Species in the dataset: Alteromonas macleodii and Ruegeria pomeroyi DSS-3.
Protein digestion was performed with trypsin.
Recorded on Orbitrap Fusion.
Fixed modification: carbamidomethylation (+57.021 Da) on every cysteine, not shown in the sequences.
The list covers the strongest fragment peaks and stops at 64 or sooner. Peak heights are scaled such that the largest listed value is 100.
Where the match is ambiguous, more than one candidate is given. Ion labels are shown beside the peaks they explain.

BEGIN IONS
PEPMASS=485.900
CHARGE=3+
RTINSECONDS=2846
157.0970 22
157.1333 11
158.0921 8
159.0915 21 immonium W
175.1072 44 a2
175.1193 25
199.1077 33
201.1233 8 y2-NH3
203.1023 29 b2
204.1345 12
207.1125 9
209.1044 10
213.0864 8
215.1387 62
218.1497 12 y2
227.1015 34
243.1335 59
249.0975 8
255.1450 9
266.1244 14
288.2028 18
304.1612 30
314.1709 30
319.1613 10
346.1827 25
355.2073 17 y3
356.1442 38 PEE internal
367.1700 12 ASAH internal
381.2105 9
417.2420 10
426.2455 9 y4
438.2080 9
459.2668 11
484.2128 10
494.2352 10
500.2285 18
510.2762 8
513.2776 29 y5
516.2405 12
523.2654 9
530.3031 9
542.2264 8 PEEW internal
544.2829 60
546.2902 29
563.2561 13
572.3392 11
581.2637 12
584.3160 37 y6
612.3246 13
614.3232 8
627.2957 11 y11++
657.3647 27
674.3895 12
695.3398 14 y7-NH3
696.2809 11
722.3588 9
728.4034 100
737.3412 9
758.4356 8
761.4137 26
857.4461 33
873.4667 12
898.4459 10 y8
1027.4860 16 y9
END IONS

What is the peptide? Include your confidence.
  TTPEEWQASAHAK | 99%